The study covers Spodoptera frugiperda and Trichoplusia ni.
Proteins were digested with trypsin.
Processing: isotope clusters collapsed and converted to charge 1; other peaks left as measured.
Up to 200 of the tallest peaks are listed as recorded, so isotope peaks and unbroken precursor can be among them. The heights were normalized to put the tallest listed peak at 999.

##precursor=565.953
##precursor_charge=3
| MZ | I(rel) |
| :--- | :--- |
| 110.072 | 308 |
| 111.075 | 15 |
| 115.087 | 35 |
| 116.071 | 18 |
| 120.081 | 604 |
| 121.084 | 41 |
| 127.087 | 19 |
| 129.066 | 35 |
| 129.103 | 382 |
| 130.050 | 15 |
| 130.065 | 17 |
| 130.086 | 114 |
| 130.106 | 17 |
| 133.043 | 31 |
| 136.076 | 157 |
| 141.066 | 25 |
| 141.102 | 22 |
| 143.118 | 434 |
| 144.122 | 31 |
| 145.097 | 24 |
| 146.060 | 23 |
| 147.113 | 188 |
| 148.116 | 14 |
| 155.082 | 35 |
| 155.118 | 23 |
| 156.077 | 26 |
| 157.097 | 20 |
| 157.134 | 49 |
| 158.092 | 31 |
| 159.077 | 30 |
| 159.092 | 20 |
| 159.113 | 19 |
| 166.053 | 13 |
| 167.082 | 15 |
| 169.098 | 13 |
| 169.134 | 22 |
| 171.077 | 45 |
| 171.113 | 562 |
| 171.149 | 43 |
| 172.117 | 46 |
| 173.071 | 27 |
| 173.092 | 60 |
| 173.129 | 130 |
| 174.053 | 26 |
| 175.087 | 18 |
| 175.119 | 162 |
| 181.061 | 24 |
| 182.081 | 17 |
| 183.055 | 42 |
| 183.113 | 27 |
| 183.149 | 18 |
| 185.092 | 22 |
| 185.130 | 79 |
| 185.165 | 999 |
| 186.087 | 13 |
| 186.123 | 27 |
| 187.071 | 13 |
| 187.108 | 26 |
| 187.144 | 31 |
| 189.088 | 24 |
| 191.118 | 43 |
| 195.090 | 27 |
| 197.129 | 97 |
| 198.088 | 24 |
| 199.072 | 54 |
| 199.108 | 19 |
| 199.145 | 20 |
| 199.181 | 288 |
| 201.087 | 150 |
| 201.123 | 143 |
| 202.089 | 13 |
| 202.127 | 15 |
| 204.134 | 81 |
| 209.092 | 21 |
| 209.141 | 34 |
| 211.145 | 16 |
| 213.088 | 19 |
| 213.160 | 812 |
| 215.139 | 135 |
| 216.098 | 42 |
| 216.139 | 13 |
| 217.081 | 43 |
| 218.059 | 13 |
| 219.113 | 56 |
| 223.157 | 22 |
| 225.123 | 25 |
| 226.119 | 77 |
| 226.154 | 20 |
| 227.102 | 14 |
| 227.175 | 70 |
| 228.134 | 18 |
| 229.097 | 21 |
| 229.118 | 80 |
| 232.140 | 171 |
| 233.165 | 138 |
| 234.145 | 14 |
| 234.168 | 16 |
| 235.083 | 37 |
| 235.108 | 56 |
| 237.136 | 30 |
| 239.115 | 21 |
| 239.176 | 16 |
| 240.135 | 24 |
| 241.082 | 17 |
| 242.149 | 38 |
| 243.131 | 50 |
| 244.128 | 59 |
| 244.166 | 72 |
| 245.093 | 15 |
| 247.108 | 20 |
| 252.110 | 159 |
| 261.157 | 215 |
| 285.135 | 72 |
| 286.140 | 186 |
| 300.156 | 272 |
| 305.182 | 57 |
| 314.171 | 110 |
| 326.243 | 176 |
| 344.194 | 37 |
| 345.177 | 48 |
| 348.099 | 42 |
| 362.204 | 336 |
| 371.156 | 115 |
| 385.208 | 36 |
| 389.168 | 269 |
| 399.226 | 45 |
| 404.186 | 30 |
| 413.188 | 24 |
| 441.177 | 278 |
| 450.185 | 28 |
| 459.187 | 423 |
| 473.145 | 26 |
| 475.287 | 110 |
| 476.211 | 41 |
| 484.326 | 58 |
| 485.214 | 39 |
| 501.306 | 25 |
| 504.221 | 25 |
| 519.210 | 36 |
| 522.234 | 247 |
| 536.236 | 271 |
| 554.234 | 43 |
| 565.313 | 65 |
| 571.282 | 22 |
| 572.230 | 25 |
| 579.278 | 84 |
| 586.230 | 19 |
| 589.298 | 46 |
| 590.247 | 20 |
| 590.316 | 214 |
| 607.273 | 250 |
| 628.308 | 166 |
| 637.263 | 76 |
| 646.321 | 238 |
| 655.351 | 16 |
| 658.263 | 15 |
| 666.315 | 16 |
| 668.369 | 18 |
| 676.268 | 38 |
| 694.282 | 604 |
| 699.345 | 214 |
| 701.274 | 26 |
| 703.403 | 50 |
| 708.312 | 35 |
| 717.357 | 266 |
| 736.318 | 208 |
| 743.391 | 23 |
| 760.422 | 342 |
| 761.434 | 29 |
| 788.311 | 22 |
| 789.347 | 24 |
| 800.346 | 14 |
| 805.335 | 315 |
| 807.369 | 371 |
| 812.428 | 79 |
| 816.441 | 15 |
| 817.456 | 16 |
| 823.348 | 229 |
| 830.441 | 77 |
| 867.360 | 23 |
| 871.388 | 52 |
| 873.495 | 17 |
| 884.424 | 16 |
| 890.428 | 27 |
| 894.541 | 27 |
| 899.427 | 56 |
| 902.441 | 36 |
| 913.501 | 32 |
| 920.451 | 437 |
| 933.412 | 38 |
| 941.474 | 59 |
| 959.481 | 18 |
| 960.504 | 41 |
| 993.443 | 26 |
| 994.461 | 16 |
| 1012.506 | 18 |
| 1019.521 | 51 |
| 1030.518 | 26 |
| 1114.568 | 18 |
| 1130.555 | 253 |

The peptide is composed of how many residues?
Peptide length = 15 residues.

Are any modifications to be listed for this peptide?
No, there is none to report.

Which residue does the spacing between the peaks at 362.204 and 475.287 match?
The gap comes to 113.083. The residue that fits is leucine or isoleucine (L/I), residue mass 113.084.

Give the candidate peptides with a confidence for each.
NHHFAESLGIDITNK [near certain]

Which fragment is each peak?
110.072 is imm. H, 111.075 is imm. H+i, 120.081 is imm. F, 121.084 is imm. F+i, 129.103 is y1-18, 130.086 is y1-17, 147.113 is y1, 148.116 is y1+i, 173.092 is y3-17^2, 195.090 is b3^2, 235.083 is b2-17, 244.128 is y2-17, 252.110 is b2, 261.157 is y2, 286.140 is internal GID, 344.194 is y3-18, 345.177 is y3-17, 362.204 is y3, 371.156 is b3-18, 389.168 is b3, 399.226 is internal LGID, 475.287 is y4, 485.214 is internal HFAE, 519.210 is b4-17, 536.236 is b4, 579.278 is a5, 590.247 is b5-17, 590.316 is y5, 607.273 is b5, 703.403 is y6, 736.318 is b6, 743.391 is y7-17, 760.422 is y7, 805.335 is b7-18, 823.348 is b7, 873.495 is y8, 993.443 is b9

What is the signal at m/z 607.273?
Peak m/z 607.273 -> b5: the first 5 residues (NHHFA), charge 1+.

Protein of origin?
SFRICE_008983 (SFRICE_008983, A0A2H1VB30, Spodoptera frugiperda), residues 627 to 641; it is shared, with other genes numbering 1.

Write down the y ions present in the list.
y1, y2, y3, y4, y5, y6, y7 and y8.